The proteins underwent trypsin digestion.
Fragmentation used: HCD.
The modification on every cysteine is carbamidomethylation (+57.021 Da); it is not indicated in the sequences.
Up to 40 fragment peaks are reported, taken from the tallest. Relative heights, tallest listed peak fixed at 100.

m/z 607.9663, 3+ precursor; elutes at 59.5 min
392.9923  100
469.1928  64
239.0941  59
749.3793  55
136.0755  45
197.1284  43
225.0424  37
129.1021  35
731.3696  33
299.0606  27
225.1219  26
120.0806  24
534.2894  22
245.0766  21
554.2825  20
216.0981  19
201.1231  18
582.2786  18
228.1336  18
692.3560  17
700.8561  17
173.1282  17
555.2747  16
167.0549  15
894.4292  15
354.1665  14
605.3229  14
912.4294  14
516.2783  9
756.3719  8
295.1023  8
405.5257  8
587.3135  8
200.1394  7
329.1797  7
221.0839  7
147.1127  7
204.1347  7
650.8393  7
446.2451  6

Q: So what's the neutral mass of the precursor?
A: M = (m/z − 1.00728) × 3 = 1820.877 Da.

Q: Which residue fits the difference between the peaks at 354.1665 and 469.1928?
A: For a gap of 115.0263, the match is aspartate (D), with residue mass 115.0269.

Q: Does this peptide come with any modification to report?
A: Yes, namely cyclisation to pyroglutamate on the N-terminus.

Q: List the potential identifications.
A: (pyro)-QLEDIINTYGSAASTAGK [confident, 99%]

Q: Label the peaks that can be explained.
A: y1-H2O+ (129.10), imm(Y) (136.08), y1+ (147.11), a2+ (197.13), int IN-CO (200.14), y2+ (204.13), int NT (216.10), b2+ (225.12), int IN (228.13), int ED (245.08), int INT (329.18), b3+ (354.17), b4+ (469.19), y6-H2O+ (516.28), y6+ (534.29), a5+ (554.28), b5+ (582.28), y7-H2O+ (587.31), y7+ (605.32), y8+ (692.36), y9-H2O+ (731.37), y9+ (749.38), y10-H2O+ (894.43), y10+ (912.43)

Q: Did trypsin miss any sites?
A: It has none.